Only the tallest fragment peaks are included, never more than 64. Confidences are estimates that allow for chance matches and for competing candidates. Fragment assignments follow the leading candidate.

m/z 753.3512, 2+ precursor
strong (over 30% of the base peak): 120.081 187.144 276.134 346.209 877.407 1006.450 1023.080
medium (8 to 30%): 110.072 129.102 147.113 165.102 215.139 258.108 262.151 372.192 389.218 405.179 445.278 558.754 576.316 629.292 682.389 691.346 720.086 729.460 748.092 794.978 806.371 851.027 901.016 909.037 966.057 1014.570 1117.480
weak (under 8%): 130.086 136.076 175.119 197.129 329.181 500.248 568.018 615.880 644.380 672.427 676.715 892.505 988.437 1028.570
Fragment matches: 120.081 immonium F | 129.102 y1-H2O | 130.086 y1-NH3 | 147.113 y1 | 197.129 a2 | 258.108 int(QE) | 276.134 int(FQ) | 329.181 y3-NH3 | 346.209 y3 | 372.192 b3 | 389.218 int(IFQ) | 405.179 int(FQE) | 445.278 y4 | 500.248 b4 | 558.754 y10-H2O++ | 576.316 y5 | 629.292 b5 | 691.346 y6 | 806.371 y7 | 877.407 y8 | 988.437 y9-H2O | 1006.450 y9 | 1117.480 y10-NH3
Call: [-17.0265]-QIFQEADDMVAQK (99%)
Molecular formula: C65H100N16O23S
Error: +0.7 ppm
Intensity explained: 50%
Source protein: Spectrin beta chain, erythrocytic (Sptb, P15508)
Location: 687-699
Species: Mus musculus
Neutral mass: 1504.688 Da

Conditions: Origin (species): Mus musculus. Conditions of this sample: material: brain. Digested with trypsin. The mass spectrometer was Q Exactive.